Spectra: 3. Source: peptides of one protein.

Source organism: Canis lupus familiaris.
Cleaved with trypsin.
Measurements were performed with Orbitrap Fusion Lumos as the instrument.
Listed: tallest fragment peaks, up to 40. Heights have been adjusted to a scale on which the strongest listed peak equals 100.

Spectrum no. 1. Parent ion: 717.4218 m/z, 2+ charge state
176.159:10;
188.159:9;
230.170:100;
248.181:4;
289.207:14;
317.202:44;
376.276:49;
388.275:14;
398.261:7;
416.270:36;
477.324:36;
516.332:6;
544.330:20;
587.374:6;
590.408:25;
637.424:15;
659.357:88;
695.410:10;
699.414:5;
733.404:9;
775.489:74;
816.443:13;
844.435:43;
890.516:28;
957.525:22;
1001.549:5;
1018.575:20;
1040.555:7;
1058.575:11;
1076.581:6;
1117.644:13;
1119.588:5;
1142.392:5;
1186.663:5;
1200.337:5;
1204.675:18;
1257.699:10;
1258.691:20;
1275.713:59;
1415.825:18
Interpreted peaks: cleaved tag at 230.170 | a1 at 289.207 | b1 at 317.202 | y1 at 376.276 | a2 at 388.275 | b2-H2O at 398.261 | b2 at 416.270 | y2 at 477.324 | a3 at 516.332 | b3 at 544.330 | y3 at 590.408 | b4 at 659.357 | y5 at 775.489 | a6 at 816.443 | b6 at 844.435 | y6 at 890.516 | b7 at 957.525 | y7-NH3 at 1001.549 | y7 at 1018.575 | b8-H2O at 1040.555 | b8 at 1058.575 | y8 at 1117.644
Match: [+229.1629]-SVQDGQLTK[+229.1629]
Reliability: 0.99

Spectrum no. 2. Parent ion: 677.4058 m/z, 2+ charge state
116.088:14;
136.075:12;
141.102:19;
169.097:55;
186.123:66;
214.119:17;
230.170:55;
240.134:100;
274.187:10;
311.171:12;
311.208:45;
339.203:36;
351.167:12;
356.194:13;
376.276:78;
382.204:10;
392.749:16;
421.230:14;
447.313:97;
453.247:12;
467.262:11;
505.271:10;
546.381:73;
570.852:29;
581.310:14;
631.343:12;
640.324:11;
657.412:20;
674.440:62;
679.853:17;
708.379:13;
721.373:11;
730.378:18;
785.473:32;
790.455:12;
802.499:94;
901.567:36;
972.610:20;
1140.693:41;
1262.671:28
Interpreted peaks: int PA-CO at 141.102 | int PA at 169.097 | a2 at 186.123 | b2 at 214.119 | cleaved tag at 230.170 | int PAA at 240.134 | b3 at 311.171 | int VPAA at 339.203 | int VQQ at 356.194 | y1 at 376.276 | y2 at 447.313 | b5 at 453.247 | int PAAVQ at 467.262 | y3 at 546.381 | y9^2+ at 570.852 | y4-NH3 at 657.412 | y4 at 674.440 | y5-NH3 at 785.473 | y5 at 802.499 | y6 at 901.567 | y7 at 972.610 | y9 at 1140.693
Match: NVPAAVQQVAK[+229.1629]
Reliability: 0.99

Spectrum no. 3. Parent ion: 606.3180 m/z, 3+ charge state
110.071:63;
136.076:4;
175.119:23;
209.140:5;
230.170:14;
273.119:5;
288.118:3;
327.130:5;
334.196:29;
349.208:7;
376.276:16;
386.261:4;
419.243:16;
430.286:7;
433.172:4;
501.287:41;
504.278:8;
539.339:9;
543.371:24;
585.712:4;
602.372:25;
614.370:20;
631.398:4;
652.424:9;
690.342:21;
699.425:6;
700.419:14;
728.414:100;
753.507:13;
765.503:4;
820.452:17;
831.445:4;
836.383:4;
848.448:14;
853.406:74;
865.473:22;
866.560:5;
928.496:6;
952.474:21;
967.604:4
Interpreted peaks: immonium H at 110.071 | immonium Y at 136.076 | y1 at 175.119 | cleaved tag at 230.170 | y2-NH3 at 273.119 | int GET at 288.118 | b2 at 386.261 | b3 at 501.287 | y4 at 504.278 | b4 at 614.370 | y6 at 690.342 | a5 at 700.419 | b5 at 728.414 | y7-NH3 at 836.383 | b6-NH3 at 848.448 | y7 at 853.406 | b6 at 865.473 | y8 at 952.474
Match: [+229.1629]-GVDLNHVYGETLDR
Reliability: 0.99

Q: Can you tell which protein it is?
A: Prostaglandin G/H synthase 2 (PTGS2, A0A8C0LV05).

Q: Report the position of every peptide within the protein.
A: GVDLNHVYGETLDR (299-312), NVPAAVQQVAK (511-521), SVQDGQLTK (653-661).

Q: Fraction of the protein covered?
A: 5% of the sequence (34 out of 690 residues).